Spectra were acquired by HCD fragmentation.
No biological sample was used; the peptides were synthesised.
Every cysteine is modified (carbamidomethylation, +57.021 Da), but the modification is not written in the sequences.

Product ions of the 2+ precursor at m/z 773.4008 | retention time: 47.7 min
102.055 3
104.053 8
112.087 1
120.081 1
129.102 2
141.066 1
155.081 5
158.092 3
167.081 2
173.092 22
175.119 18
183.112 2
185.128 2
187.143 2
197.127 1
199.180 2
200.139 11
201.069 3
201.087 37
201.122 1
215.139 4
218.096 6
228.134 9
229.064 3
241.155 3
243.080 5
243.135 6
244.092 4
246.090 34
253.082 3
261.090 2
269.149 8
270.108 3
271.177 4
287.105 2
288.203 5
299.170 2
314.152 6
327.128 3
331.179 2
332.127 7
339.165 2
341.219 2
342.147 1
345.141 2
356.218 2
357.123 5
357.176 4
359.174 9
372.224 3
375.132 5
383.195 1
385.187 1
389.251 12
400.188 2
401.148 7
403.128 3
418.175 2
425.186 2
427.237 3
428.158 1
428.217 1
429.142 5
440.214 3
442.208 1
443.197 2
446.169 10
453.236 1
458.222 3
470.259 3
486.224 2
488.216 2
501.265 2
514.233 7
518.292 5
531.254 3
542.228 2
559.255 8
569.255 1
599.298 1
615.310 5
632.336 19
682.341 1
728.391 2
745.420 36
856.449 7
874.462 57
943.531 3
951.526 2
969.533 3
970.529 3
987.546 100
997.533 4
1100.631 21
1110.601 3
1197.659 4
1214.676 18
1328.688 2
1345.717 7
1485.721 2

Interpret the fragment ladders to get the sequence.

Precursor record: m/z 773.4008 | charge 2+ | neutral mass 1544.787 Da.

Start at 19.018 (water plus a proton) and follow the y series from the C-terminus:
y1 175.119: +156.101 = R
y2 288.203: +113.084 = L/I
y3 389.251: +101.048 = T
y4 518.292: +129.041 = E
y5 632.336: +114.044 = N
y6 745.420: +113.084 = L/I
y7 874.462: +129.042 = E
y8 987.546: +113.084 = L/I
y9 1100.631: +113.085 = L/I
y10 1214.676: +114.045 = N
y11 1345.717: +131.041 = M
From the last y ion up to MH+: 200.08 = a gap (could be A + E, in either order)

b series from the N-terminal end, starting value H+ (1.007):
b2 201.087: +200.080 = a gap (could be A + E, in either order)
b3 332.127: +131.040 = M
b4 446.169: +114.042 = N
b5 559.255: +113.086 = L/I

Partial sequence: [200.080]MNLLELNETLR. I and L are not distinguished.

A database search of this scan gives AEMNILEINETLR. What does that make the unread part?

200.080: AE, 200.080 by calculation
Peptide mass: 1544.787 Da (calculated).

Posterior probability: 0.99
Assignments: Imm-E = 102.055 | Imm-M = 104.053 | Imm-R-NH3 = 112.087 | y1-NH3 = 158.092 | a2 = 173.092 | y1 = 175.119 | int(TL-CO) = 187.143 | int(TL-H2O) = 197.127 | int(NI-CO) = 200.139 | b2 = 201.087 | int(TL) = 215.139 | int(MN-CO) = 218.096 | int(NI) = 228.134 | int(EM-H2O) = 243.080 | int(LE) = 243.135 | int(NE) = 244.092 | int(MN) = 246.090 | int(EM) = 261.090 | y2-NH3 = 271.177 | y2 = 288.203 | int(NET-H2O) = 327.128 | b3 = 332.127 | int(EIN-H2O) = 339.165 | int(NIL) = 341.219 | int(NET) = 345.141 | int(ILE) = 356.218 | int(EMN-H2O) = 357.123 | int(EIN) = 357.176 | int(MNI) = 359.174 | y3-NH3 = 372.224 | int(EMN) = 375.132 | y3 = 389.251 | a4 = 418.175 | b4-H2O = 428.158 | b4-NH3 = 429.142 | b4 = 446.169 | int(INET) = 458.222 | int(NILE) = 470.259 | int(EMNI) = 488.216 | y4-NH3 = 501.265 | y4 = 518.292 | b5-NH3 = 542.228 | b5 = 559.255 | y5-NH3 = 615.310 | y5 = 632.336 | y6-NH3 = 728.391 | y6 = 745.420 | y7-H2O = 856.449 | y7 = 874.462 | y8-H2O = 969.533 | y8-NH3 = 970.529 | y8 = 987.546 | y9 = 1100.631 | y10 = 1214.676 | y11-NH3 = 1328.688 | y11 = 1345.717